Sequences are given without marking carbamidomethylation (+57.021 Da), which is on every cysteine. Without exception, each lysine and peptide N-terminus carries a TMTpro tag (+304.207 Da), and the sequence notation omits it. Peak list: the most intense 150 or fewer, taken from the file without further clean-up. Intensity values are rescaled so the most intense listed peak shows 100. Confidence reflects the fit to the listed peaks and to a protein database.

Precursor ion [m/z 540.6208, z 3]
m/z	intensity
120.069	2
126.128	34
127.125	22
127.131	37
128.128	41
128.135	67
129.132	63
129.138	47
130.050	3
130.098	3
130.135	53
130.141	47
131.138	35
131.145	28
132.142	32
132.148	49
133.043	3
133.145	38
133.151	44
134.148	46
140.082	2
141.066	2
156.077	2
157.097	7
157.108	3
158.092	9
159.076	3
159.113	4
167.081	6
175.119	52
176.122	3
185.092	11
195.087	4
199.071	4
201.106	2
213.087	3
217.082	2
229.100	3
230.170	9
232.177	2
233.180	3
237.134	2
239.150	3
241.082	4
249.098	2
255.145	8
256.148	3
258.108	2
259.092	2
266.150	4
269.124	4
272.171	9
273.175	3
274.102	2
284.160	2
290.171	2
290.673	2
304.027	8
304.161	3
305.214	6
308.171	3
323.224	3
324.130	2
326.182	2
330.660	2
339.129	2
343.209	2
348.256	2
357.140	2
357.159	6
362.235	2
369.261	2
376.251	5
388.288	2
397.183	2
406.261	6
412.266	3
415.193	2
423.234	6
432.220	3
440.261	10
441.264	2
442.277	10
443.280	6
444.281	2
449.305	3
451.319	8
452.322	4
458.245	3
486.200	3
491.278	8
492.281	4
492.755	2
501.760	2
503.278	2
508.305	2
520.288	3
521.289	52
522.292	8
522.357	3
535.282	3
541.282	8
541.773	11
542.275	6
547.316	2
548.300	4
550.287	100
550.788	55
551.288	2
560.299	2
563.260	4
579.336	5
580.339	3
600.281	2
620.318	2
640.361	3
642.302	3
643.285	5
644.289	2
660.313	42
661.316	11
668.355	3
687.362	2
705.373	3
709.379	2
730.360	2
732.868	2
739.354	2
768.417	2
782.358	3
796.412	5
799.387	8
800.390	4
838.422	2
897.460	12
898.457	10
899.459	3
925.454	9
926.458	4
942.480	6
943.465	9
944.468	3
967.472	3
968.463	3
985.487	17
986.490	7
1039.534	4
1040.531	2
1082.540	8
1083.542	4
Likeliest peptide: TDPSVRPMQER
ID confidence: very strong
Not ruled out: none in contention
Monoisotopic mass: 1618.8422 Da
Precursor mass error: -1.0 ppm
Backbone bonds with an ion: 9 of 10
Protein match: OCIA domain-containing protein 1 (Ociad1, Q5XIG4)
Position in protein: 220-230
Neutral mass: 1618.841 Da
Order not shown by the fragments: V5-R6
Ion assignments: 126.13 -> tag reporter, 127.13 -> tag reporter, 127.13 -> tag reporter, 128.13 -> tag reporter, 128.14 -> tag reporter, 129.13 -> tag reporter, 129.14 -> tag reporter, 130.14 -> tag reporter, 130.14 -> tag reporter, 131.14 -> tag reporter, 131.15 -> tag reporter, 132.14 -> tag reporter, 132.15 -> tag reporter, 133.15 -> tag reporter, 133.15 -> tag reporter, 134.15 -> tag reporter, 157.10 -> int PS-CO, 157.11 -> y1-H2O, 158.09 -> y1-NH3, 167.08 -> int PS-H2O, 175.12 -> y1, 176.12 -> y1 M+1, 185.09 -> int PS, 201.11 -> int PM-CO, 213.09 -> int DP, 229.10 -> int PM, 258.11 -> int QE, 266.15 -> int PSV-H2O, 284.16 -> int PSV, 304.16 -> y2, 305.21 -> tag ion, 330.66 -> y5++, 343.21 -> int SVR, 357.16 -> int PMQ, 406.26 -> b1, 415.19 -> y3-NH3, 432.22 -> y3, 440.26 -> int PSVR, 441.26 -> int PSVR M+1, 458.25 -> y7++, 486.20 -> int PMQE, 492.76 -> y8-H2O++, 501.76 -> y8++, 503.28 -> b2-H2O, 521.29 -> b2, 522.29 -> b2 M+1, 550.29 -> y9++, 550.79 -> y9++ M+1, 551.29 -> y9++ M+2, 563.26 -> y4, 642.30 -> y5-H2O, 643.29 -> y5-NH3, 644.29 -> y5-NH3 M+1, 660.31 -> y5, 661.32 -> y5 M+1, 668.36 -> int PSVRPM, 687.36 -> b4-H2O, 705.37 -> b4, 799.39 -> y6-NH3, 800.39 -> y6-NH3 M+1, 985.49 -> y8-NH3, 986.49 -> y8-NH3 M+1, 1082.54 -> y9-NH3, 1083.54 -> y9-NH3 M+1

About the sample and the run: organism=Rattus norvegicus. Experimental condition: strain: Wistar (RjHan:WI), male; material: liver; fraction: 2. Proteolytic enzyme: trypsin. Spectra were acquired by HCD fragmentation; the instrument was Q Exactive HF.